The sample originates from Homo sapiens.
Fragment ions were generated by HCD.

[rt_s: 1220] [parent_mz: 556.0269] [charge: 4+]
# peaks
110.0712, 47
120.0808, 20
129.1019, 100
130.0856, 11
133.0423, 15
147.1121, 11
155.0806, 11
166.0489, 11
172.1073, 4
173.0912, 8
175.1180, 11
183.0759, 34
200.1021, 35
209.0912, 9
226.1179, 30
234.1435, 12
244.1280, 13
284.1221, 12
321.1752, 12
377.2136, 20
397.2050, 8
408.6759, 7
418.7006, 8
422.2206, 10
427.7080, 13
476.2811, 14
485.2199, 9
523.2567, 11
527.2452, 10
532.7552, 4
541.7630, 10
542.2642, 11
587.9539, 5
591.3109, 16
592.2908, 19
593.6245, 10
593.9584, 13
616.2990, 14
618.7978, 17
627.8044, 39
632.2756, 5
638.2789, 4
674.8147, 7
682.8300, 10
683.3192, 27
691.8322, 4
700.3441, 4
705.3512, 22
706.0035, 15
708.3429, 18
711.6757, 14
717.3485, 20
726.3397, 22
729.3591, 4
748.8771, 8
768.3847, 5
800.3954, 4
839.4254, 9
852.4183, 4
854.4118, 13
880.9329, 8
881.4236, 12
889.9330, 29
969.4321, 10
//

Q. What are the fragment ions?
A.
y1 +K 147.1121
y2 +S 234.1435
y3 +S 321.1752
y4 +T 422.2206
y6 +GH 616.2990
y7 +T 717.3485
y8 +H 854.4118
y8²⁺ 427.7080
y9 +D 969.4321
y9²⁺ 485.2199
y10²⁺ +L 541.7630
y11²⁺ +T 592.2908
y12²⁺ +A 627.8044
y13²⁺ +Q 691.8322
y15³⁺ +EL 542.2642
y17²⁺ +PG 889.9330
y17³⁺ 593.6245
b2 +AQ 200.1021
b7 726.3397
b8 +L 839.4254
y1-H2O 129.1019
y1-NH3 130.0856
y8-H2O²⁺ 418.7006
y10-H2O²⁺ 532.7552
y12-H2O²⁺ 618.7978
y13-H2O²⁺ 682.8300
y13-NH3²⁺ 683.3192
y17-H2O²⁺ 880.9329
y17-NH3²⁺ 881.4236
b2-NH3 183.0759
a2 172.1073
internal PG 155.0806
internal AT 173.0912
internal DK 244.1280
internal PGE 284.1221
internal PGEL 397.2050
immonium H 110.0712
y17³⁺ iso1 593.9584

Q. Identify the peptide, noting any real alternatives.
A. AQDKPGELQATLDHTGHTSSK, 99%
Likely also present: KFEHC(cam)NFNDVTTR, charge 3, m/z 556.59; its peaks: y1 175.1180, y3 377.2136, y4 476.2811, y5 591.3109, y6 705.3512, y7 852.4183